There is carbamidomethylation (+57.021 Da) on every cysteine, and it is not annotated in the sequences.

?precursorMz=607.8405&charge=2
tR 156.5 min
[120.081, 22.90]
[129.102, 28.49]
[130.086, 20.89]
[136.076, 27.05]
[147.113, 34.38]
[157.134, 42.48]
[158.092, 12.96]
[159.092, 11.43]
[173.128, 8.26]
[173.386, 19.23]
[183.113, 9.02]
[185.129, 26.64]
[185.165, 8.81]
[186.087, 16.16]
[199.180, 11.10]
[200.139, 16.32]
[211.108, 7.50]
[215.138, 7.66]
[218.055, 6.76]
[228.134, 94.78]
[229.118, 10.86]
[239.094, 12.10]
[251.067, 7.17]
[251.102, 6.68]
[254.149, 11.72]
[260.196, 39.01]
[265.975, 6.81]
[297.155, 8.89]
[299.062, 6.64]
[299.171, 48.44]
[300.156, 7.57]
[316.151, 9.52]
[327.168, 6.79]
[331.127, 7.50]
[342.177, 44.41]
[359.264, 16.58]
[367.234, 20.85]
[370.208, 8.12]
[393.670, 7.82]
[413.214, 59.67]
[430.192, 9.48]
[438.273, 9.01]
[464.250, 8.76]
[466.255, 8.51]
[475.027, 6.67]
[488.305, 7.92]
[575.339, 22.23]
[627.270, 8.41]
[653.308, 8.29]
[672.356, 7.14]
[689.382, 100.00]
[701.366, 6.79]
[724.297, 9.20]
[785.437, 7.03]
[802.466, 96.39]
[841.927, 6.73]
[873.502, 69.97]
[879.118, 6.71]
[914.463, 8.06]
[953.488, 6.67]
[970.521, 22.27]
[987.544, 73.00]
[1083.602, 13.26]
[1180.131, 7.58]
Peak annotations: y1 +K (147.11), y2 +L (260.20), y3 +V (359.26), y4 +E (488.31), y5 +S (575.34), y6 +N (689.38), y7 +L (802.47), y8 +A (873.50), y9 +N (987.54), b2 +[+43.0058]-AL (228.13), b3 +N (342.18), b4 +A (413.21), y1-H2O (129.10), y1-NH3 (130.09), y6-NH3 (672.36), y7-NH3 (785.44), y9-NH3 (970.52), y10-NH3 (1083.60), a2 (200.14), int AL-CO (157.13), int NA-CO (158.09), int AL (185.13), int NA (186.09), int EV-H2O (211.11), int EV (229.12), int LNA (299.17), int SEV (316.15), int NSEV (430.19)
Best hit: [+43.0058]-ALNALNSEVLK (prob. 90%)
Chemical formula: C52H91N15O18
Calculated monoisotopic mass: 1213.6667 Da
Mass error: -0.2 ppm
Matched intensity: 73%
Cleavages seen: 9 of 10
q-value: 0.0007

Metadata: Experimental condition: organism: human gut microbiota; material: fecal microbes (stool). The proteins underwent trypsin digestion. Acquisition details: instrument Orbitrap Fusion, fragmentation HCD.